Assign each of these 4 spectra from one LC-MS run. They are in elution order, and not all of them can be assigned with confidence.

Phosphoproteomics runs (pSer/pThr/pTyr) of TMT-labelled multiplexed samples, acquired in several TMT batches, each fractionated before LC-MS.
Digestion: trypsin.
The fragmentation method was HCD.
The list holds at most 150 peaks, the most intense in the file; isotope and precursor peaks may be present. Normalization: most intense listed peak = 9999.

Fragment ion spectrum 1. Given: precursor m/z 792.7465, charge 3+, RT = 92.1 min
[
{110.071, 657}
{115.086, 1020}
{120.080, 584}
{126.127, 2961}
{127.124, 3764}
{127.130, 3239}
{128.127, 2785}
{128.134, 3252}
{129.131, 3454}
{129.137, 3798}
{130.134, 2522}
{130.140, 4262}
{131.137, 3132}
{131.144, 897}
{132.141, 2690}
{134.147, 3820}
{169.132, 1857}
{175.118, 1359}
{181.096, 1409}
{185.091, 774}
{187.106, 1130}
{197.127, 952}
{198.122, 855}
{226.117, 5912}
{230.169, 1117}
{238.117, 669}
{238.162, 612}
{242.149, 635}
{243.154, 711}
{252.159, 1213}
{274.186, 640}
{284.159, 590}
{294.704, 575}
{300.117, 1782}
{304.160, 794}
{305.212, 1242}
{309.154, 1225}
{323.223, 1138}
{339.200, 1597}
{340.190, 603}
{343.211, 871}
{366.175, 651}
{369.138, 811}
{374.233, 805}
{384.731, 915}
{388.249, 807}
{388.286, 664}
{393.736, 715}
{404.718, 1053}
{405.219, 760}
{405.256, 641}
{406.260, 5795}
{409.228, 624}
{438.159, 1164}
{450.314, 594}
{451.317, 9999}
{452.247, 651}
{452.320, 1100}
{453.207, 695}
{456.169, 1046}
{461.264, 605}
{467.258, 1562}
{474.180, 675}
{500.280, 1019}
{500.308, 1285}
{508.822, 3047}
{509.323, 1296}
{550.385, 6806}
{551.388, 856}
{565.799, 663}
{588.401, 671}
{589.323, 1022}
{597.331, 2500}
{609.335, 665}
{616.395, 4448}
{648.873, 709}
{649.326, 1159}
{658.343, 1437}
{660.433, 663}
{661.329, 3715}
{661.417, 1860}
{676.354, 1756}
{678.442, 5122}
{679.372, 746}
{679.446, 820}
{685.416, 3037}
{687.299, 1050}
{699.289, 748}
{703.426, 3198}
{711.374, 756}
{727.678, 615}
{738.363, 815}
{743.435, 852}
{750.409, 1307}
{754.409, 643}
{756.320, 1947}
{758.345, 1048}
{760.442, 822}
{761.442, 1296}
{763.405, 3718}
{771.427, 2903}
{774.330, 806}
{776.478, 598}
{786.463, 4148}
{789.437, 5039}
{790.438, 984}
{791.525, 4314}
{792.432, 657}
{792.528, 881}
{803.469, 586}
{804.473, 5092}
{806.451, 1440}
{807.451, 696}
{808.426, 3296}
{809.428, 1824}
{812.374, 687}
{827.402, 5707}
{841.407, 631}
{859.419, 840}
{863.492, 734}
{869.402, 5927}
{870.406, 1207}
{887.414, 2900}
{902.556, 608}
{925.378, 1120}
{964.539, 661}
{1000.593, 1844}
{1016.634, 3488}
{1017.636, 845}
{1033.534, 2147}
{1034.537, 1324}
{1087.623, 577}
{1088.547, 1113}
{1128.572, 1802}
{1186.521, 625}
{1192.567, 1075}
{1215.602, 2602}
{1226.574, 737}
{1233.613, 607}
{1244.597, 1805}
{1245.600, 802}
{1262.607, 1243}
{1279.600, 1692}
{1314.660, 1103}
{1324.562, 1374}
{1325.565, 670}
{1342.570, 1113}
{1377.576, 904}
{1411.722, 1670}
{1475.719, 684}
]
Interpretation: [TMTpro]-SS[Phospho]QSLPSDSSPQLQVK[TMTpro] (toss-up) or [TMTpro]-S[Phospho]SQSLPSDSSPQLQVK[TMTpro] (long shot)
Localization is not certain.
Fragment assignments (first sequence): tag reporter = 126.127, tag reporter = 127.124, tag reporter = 127.130, tag reporter = 128.127, tag reporter = 128.134, tag reporter = 129.131, tag reporter = 129.137, tag reporter = 130.134, tag reporter = 130.140, tag reporter = 131.137, tag reporter = 131.144, tag reporter = 132.141, tag reporter = 134.147, internal-PSD = 300.117, intact tag = 305.212, internal-PQL = 339.200, y1 = 451.317, y1 M+1 = 452.320, b2-H3PO4 = 461.264, internal-PQLQ = 467.258, internal-PSDSS = 474.180, y6-NH3(2+) = 500.308, y6(2+) = 508.822, y6(2+) M+1 = 509.323, y2 = 550.385, y2 M+1 = 551.388, b3-H3PO4 = 589.323, y3-H2O = 660.433, y3-NH3 = 661.417, b4-H3PO4 = 676.354, y3 = 678.442, y3 M+1 = 679.446, b3 = 687.299, b4-H2O = 756.320, b4 = 774.330, b5-H3PO4 = 789.437, b5-H3PO4 M+1 = 790.438, a5 = 859.419, b5-H2O = 869.402, b5-H2O M+1 = 870.406, b5 = 887.414, y5-NH3 = 902.556, y6 = 1016.634, y6 M+1 = 1017.636, b8-H3PO4 = 1088.547, b8 = 1186.521, b10-H3PO4 = 1262.607, b10-H2O = 1342.570

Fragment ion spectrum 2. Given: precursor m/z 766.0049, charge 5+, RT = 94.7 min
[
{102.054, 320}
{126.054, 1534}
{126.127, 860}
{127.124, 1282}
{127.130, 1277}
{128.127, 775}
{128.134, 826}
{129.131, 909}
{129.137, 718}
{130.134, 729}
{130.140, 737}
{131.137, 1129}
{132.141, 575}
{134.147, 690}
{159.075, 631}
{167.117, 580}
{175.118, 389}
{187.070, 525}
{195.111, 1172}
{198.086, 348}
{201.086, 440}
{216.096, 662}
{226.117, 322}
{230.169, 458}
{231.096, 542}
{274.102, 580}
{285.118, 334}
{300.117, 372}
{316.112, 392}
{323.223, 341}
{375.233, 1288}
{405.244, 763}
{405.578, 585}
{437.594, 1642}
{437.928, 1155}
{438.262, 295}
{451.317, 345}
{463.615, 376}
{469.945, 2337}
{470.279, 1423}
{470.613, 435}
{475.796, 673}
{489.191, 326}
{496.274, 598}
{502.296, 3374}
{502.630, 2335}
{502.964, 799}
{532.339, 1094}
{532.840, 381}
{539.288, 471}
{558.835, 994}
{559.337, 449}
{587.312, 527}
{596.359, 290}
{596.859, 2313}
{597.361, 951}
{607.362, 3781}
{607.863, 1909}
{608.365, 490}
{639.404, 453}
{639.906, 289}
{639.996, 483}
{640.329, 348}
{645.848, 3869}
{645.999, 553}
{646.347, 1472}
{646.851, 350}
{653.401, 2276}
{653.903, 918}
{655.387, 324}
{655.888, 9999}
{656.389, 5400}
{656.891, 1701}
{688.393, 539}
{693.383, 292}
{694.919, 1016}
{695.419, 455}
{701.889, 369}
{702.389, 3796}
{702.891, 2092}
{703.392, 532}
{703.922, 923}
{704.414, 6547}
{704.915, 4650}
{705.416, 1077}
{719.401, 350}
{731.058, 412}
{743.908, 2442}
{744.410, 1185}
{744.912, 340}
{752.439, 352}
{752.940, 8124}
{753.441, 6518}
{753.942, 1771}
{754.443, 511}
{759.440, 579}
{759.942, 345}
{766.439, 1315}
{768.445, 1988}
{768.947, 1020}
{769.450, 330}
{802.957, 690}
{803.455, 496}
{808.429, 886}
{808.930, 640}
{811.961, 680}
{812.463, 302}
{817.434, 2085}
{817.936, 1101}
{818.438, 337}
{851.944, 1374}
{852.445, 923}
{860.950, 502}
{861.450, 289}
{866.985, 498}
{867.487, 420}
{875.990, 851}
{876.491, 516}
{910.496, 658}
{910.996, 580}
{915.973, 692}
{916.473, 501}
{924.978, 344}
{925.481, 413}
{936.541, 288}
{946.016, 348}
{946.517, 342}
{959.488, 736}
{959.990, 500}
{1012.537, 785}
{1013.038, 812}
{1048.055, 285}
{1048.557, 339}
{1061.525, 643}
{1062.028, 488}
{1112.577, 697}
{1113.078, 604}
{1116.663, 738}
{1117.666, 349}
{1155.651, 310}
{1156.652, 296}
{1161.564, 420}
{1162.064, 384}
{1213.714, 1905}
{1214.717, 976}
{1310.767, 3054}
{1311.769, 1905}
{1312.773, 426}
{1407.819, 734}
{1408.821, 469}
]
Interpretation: [TMTpro]-S[Phospho]K[TMTpro]GSLEITESQSADAEPPPPPK[TMTpro]PDLSR (toss-up) or [TMTpro]-SK[TMTpro]GS[Phospho]LEITESQSADAEPPPPPK[TMTpro]PDLSR (toss-up)
Localization is not certain.
Fragment assignments (first sequence): imm(E) = 102.054, tag reporter = 126.127, tag reporter = 127.124, tag reporter = 127.130, tag reporter = 128.127, tag reporter = 128.134, tag reporter = 129.131, tag reporter = 129.137, tag reporter = 130.134, tag reporter = 130.140, tag reporter = 131.137, tag reporter = 132.141, tag reporter = 134.147, internal-SA = 159.075, internal-PP-CO = 167.117, y1 = 175.118, internal-AD = 187.070, internal-PP = 195.111, internal-SQ-H2O = 198.086, internal-AE = 201.086, internal-SQ = 216.096, internal-TE = 231.096, internal-SAD = 274.102, internal-DAE = 316.112, y3 = 375.233, y8(3+) = 405.244, y8(3+) M+1 = 405.578, y9(3+) = 437.594, y9(3+) M+1 = 437.928, y9(3+) M+2 = 438.262, y10(3+) = 469.945, y10(3+) M+1 = 470.279, y10(3+) M+2 = 470.613, b4-H3PO4(2+) = 475.796, y11(3+) = 502.296, y11(3+) M+1 = 502.630, y11(3+) M+2 = 502.964, b5-H3PO4(2+) = 532.339, b5-H3PO4(2+) M+1 = 532.840, y7(2+) = 558.835, y7(2+) M+1 = 559.337, y5 = 587.312, b6-H3PO4(2+) = 596.859, b6-H3PO4(2+) M+1 = 597.361, y8(2+) = 607.362, y8(2+) M+1 = 607.863, y8(2+) M+2 = 608.365, b6(2+) = 645.848, b6(2+) M+1 = 646.347, b6(2+) M+2 = 646.851, b7-H3PO4(2+) = 653.401, b7-H3PO4(2+) M+1 = 653.903, y9(2+) = 655.888, y9(2+) M+1 = 656.389, y9(2+) M+2 = 656.891, b7-H2O(2+) = 693.383, b7(2+) = 702.389, b7(2+) M+1 = 702.891, b7(2+) M+2 = 703.392, b8-H3PO4(2+) = 703.922, y10(2+) = 704.414, y10(2+) M+1 = 704.915, y10(2+) M+2 = 705.416, b8-H2O(2+) = 743.908, b8-H2O(2+) M+1 = 744.410, b8-H2O(2+) M+2 = 744.912, y11(2+) = 752.940, y11(2+) M+1 = 753.441, y11(2+) M+2 = 753.942, y11(2+) M+3 = 754.443, b9-H3PO4(2+) = 768.445, b9-H3PO4(2+) M+1 = 768.947, b9-H3PO4(2+) M+2 = 769.450, b9-H2O(2+) = 808.429, b9-H2O(2+) M+1 = 808.930, b10-H3PO4(2+) = 811.961, b10-H3PO4(2+) M+1 = 812.463, b9(2+) = 817.434, b9(2+) M+1 = 817.936, b9(2+) M+2 = 818.438, b10-H2O(2+) = 851.944, b10-H2O(2+) M+1 = 852.445, b10(2+) = 860.950, b10(2+) M+1 = 861.450, b11-H3PO4(2+) = 875.990, b11-H3PO4(2+) M+1 = 876.491, y14(2+) = 910.496, y14(2+) M+1 = 910.996, b11-H2O(2+) = 915.973, b11-H2O(2+) M+1 = 916.473, b11(2+) = 924.978, b11(2+) M+1 = 925.481, internal-PPPK[TMTpro]PD = 936.541, y15(2+) = 946.016, y15(2+) M+1 = 946.517, b12-H2O(2+) = 959.488, b12-H2O(2+) M+1 = 959.990, b14-H3PO4(2+) = 1012.537, b14-H3PO4(2+) M+1 = 1013.038, b15-H3PO4(2+) = 1048.055, b15-H3PO4(2+) M+1 = 1048.557, b14(2+) = 1061.525, b14(2+) M+1 = 1062.028, b16-H3PO4(2+) = 1112.577, b16-H3PO4(2+) M+1 = 1113.078, y7 = 1116.663, y7 M+1 = 1117.666, b16(2+) = 1161.564, b16(2+) M+1 = 1162.064, y8 = 1213.714, y8 M+1 = 1214.717, y9 = 1310.767, y9 M+1 = 1311.769, y9 M+2 = 1312.773, y10 = 1407.819, y10 M+1 = 1408.821

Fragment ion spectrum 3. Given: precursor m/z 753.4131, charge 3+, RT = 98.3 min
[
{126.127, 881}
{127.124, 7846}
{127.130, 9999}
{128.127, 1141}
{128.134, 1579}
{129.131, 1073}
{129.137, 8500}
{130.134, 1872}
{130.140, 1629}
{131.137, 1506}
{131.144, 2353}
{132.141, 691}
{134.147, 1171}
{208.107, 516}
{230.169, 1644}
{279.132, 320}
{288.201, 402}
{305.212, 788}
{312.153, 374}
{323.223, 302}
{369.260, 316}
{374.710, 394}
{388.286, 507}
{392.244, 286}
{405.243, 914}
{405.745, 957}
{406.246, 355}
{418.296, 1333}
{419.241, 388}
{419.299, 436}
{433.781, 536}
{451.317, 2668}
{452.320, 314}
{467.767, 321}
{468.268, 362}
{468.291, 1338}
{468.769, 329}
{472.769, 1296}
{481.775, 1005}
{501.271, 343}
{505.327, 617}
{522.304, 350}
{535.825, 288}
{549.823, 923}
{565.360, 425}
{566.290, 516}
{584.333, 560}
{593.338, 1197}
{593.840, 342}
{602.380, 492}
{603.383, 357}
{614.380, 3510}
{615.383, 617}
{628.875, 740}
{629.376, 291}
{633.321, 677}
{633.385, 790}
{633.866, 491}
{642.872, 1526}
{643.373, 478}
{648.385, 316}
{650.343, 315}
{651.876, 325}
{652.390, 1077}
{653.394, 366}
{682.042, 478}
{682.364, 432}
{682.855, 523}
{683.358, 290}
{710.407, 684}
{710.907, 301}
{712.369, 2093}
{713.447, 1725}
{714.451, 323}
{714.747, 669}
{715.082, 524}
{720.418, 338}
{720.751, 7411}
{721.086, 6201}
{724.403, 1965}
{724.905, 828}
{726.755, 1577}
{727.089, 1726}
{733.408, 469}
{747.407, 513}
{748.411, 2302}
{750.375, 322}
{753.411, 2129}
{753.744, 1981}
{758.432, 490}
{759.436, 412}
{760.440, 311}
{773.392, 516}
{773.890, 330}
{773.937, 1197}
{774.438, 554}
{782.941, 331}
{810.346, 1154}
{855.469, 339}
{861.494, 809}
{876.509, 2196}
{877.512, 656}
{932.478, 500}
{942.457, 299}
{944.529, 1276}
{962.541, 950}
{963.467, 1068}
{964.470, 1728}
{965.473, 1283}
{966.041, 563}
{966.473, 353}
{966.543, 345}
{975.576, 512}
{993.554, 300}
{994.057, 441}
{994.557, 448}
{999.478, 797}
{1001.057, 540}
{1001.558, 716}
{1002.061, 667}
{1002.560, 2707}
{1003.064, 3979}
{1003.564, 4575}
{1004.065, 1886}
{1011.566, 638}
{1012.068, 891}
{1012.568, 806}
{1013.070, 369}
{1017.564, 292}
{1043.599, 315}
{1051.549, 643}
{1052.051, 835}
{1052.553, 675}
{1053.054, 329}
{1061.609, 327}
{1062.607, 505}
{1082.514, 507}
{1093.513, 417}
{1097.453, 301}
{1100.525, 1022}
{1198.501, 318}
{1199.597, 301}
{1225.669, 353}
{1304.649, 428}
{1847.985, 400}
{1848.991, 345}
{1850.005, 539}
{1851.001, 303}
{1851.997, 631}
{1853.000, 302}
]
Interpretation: [TMTpro]-K[TMTpro]ES[Phospho]YSVYVYK[TMTpro] (near certain)
Fragment assignments: tag reporter = 126.127, tag reporter = 127.124, tag reporter = 127.130, tag reporter = 128.127, tag reporter = 128.134, tag reporter = 129.131, tag reporter = 129.137, tag reporter = 130.134, tag reporter = 130.140, tag reporter = 131.137, tag reporter = 131.144, tag reporter = 132.141, tag reporter = 134.147, intact tag = 305.212, b1(2+) = 369.260, b2(2+) = 433.781, y1 = 451.317, y1 M+1 = 452.320, b3-H3PO4(2+) = 468.291, b4-H3PO4(2+) = 549.823, b5-H3PO4(2+) = 593.338, b5-H3PO4(2+) M+1 = 593.840, y2 = 614.380, y2 M+1 = 615.383, b5-H2O(2+) = 633.321, b6-H3PO4(2+) = 642.872, b6-H3PO4(2+) M+1 = 643.373, b6-H2O(2+) = 682.855, b6-H2O(2+) M+1 = 683.358, y9-H3PO4(2+) = 712.369, y3 = 713.447, y3 M+1 = 714.451, precursor-H3PO4(3+) = 720.751, precursor-H3PO4(3+) M+1 = 721.086, b7-H3PO4(2+) = 724.403, b7-H3PO4(2+) M+1 = 724.905, precursor-H2O(3+) = 747.407, precursor(3+) = 753.411, precursor(3+) M+1 = 753.744, b7(2+) = 773.392, b7(2+) M+1 = 773.890, b8-H3PO4(2+) = 773.937, b8-H3PO4(2+) M+1 = 774.438, b9-H3PO4(2+) = 855.469, y4 = 876.509, y4 M+1 = 877.512, y5 = 975.576, y6 = 1062.607, y7 = 1225.669

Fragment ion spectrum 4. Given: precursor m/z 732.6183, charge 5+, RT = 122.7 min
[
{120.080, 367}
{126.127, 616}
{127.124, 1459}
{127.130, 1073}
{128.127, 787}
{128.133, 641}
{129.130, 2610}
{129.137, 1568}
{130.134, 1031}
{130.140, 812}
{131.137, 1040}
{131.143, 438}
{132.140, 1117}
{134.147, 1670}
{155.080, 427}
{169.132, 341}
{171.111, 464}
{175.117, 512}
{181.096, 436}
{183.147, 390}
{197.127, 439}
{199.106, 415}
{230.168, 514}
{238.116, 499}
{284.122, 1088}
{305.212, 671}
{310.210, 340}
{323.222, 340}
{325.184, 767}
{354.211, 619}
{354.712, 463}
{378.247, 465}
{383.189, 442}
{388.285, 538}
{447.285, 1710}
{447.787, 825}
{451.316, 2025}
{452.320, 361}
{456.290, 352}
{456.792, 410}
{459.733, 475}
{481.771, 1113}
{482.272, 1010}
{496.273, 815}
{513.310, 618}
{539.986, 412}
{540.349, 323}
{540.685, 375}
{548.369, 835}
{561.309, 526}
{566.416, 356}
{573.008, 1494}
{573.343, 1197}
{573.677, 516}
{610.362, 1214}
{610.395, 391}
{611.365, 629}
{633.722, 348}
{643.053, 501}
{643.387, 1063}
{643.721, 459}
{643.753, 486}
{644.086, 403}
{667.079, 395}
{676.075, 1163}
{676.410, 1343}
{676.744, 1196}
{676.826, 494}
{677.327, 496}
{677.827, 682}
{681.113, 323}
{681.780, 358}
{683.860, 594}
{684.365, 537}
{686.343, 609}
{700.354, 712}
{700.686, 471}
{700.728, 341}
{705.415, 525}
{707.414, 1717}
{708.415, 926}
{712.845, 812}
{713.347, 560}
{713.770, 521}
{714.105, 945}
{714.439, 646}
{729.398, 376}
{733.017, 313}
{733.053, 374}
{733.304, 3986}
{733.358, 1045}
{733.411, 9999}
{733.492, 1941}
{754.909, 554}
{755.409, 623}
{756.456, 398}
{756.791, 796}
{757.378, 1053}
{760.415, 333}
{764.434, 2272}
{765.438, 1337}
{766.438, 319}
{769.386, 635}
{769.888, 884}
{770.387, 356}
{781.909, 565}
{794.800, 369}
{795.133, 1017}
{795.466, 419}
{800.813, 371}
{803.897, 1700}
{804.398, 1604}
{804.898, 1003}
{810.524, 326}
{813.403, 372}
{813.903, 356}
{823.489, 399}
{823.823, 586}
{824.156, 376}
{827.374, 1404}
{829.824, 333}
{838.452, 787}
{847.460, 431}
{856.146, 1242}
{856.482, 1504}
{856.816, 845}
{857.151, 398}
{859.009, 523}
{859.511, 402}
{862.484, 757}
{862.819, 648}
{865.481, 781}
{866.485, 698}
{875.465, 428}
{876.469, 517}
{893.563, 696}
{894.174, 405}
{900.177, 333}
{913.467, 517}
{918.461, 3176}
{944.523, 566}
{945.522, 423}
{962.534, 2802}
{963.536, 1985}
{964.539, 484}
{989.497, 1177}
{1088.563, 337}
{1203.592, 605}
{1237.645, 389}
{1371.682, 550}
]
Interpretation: [TMTpro]-SK[TMTpro]S[Phospho]PPK[TMTpro]VPIVIQDDSLPTGPPPQIR (very likely) or [TMTpro]-S[Phospho]K[TMTpro]SPPK[TMTpro]VPIVIQDDSLPTGPPPQIR (long shot)
Localization is not certain.
Fragment assignments (first sequence): tag reporter = 126.127, tag reporter = 127.124, tag reporter = 127.130, tag reporter = 128.127, tag reporter = 128.133, tag reporter = 129.130, tag reporter = 129.137, tag reporter = 130.134, tag reporter = 130.140, tag reporter = 131.137, tag reporter = 131.143, tag reporter = 132.140, tag reporter = 134.147, y1 = 175.117, intact tag = 305.212, internal-VPI = 310.210, y6(2+) = 354.211, y6(2+) M+1 = 354.712, b3-H3PO4(2+) = 447.285, b3-H3PO4(2+) M+1 = 447.787, y9(2+) = 481.771, y9(2+) M+1 = 482.272, b3(2+) = 496.273, y4 = 513.310, b6(3+) = 539.986, b7(3+) = 573.008, b7(3+) M+1 = 573.343, b7(3+) M+2 = 573.677, y5 = 610.362, y5 M+1 = 611.365, b9(3+) = 643.053, b9(3+) M+1 = 643.387, b9(3+) M+2 = 643.721, b10(3+) = 676.075, b10(3+) M+1 = 676.410, b10(3+) M+2 = 676.744, y6 = 707.414, y6 M+1 = 708.415, b11(3+) = 713.770, b11(3+) M+1 = 714.105, b11(3+) M+2 = 714.439, b12(3+) = 756.456, b12(3+) M+1 = 756.791, y7 = 764.434, y7 M+1 = 765.438, y7 M+2 = 766.438, b13(3+) = 794.800, b13(3+) M+1 = 795.133, b13(3+) M+2 = 795.466, b7(2+) = 859.009, b7(2+) M+1 = 859.511, y8 = 865.481, y8 M+1 = 866.485, b3-H3PO4 = 893.563, y9-H2O = 944.523, y9-H2O M+1 = 945.522, y9 = 962.534, y9 M+1 = 963.536, y9 M+2 = 964.539